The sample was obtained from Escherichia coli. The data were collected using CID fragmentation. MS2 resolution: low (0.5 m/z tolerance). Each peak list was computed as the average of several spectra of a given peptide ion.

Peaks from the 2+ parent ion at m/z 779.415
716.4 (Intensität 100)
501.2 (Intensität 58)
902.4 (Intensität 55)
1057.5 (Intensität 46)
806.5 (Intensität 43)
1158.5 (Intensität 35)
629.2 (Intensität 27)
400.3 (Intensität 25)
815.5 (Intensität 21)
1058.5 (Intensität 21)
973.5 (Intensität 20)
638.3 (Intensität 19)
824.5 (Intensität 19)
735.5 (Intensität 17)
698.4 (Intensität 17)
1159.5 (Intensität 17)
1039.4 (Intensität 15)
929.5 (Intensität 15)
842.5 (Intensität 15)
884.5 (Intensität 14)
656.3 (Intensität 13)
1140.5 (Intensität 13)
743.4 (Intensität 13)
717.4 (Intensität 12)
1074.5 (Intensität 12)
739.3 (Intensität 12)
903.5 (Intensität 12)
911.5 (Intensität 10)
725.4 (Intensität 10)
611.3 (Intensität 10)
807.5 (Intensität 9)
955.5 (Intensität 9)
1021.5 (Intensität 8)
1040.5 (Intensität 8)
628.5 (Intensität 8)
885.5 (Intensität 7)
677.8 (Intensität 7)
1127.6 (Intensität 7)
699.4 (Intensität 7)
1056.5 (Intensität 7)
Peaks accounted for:
400.3: y3+ +PQR
501.2: y4+ +T
629.2: y5+ +Q
716.4: y6+ +S
815.5: y7+ +V
902.4: y8+ +S
973.5: y9+ +A
1074.5: y10+ +T
656.3: b7+
743.4: b8+ +S
842.5: b9+ +V
929.5: b10+ +S
1057.5: b11+ +Q
1158.5: b12+ +T
611.3: y5-H2O+
698.4: y6-H2O+
884.5: y8-H2O+
955.5: y9-H2O+
1056.5: y10-H2O+
1127.6: y11-H2O+
638.3: b7-H2O+
725.4: b8-H2O+
824.5: b9-H2O+
911.5: b10-H2O+
1140.5: b12-H2O+
717.4: y6+ M+1
903.5: y8+ M+1
1058.5: b11+ M+1
1159.5: b12+ M+1
Peptide call: GILEATASVSQTPQR
Certainty: 0.99
Modified residues: none
Elemental formula: C65H112N20O24
Calculated monoisotopic mass: 1556.8158 Da
Source protein: AsmA family protein YicH (yicH, P31433)
Taxon: Escherichia coli